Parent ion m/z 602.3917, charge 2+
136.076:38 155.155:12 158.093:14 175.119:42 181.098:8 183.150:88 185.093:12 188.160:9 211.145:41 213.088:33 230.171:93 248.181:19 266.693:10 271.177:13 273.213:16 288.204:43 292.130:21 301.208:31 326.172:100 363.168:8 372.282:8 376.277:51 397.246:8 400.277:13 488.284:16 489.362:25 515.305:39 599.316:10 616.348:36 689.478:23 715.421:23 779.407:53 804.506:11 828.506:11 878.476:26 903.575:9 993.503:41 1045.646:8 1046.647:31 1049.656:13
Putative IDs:
* [+229.1629]-AVDTVLK[+229.1629] (0.99)
Modifications: a TMT 6/10/11-plex tag on the N-terminus and a TMT 6/10/11-plex tag on K7; Formula: C49[13C]8H100N10[15N]2O15; Calculated monoisotopic mass: 1202.7640 Da; Matched intensity: 35%; Bond coverage: 6 of 6; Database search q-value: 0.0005; Organism: Mus musculus; Measured neutral mass: 1202.769 Da
Assigned peaks: 376.277 = y1 +K[+229.1629] | 489.362 = y2 +L | 689.478 = y4 +TV | 804.506 = y5 +D | 903.575 = y6 +V | 301.208 = b1 +[+229.1629]-A | 400.277 = b2 +V | 515.305 = b3 +D | 616.348 = b4 +T | 715.421 = b5 +V | 828.506 = b6 +L | 273.213 = a1 | 372.282 = a2 | 230.171 = whole tag

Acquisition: Derived from Mus musculus. Conditions of this sample: material: spinal cord, Triton X-100 insoluble fraction; extract: 0.5% Triton X-100 insoluble fraction. The protease used was trypsin. Instrument: Orbitrap Fusion Lumos.